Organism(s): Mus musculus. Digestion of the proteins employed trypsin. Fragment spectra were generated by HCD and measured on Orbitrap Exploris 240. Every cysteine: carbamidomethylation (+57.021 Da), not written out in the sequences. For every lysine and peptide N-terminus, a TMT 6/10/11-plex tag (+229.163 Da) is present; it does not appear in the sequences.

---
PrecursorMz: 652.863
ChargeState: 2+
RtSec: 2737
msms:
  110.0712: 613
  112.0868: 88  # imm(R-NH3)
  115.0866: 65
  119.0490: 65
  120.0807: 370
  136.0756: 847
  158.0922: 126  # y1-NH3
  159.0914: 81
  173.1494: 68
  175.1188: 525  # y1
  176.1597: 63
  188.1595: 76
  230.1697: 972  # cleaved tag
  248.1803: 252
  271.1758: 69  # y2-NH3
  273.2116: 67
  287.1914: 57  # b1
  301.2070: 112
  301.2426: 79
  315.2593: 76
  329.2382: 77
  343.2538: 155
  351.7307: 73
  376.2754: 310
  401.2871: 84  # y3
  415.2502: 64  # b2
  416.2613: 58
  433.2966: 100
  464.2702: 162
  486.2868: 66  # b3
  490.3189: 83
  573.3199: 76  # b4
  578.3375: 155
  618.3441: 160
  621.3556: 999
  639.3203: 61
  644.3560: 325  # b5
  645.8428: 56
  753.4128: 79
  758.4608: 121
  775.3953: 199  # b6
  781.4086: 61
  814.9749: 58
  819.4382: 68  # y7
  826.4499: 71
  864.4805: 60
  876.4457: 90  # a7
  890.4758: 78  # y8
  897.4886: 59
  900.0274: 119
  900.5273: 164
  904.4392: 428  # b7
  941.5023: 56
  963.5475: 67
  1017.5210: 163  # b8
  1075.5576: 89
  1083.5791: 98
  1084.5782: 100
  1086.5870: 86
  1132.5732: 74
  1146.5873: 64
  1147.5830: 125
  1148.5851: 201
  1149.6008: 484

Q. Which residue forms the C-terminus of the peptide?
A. Arginine, i.e. R.

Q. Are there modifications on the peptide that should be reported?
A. Nope.

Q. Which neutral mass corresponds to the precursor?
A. Mass (neutral) 1303.711 Da, computed as (m/z − 1.00728) × 2.

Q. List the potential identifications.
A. GQASAMELLR (confidence 0.99)

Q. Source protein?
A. Solute carrier family 22 member 6 (Slc22a6, Q8VC69), residues 316 to 325.

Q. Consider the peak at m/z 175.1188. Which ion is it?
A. The identity of the m/z 175.1188 peak is y1: the last residue (R), charge 1+.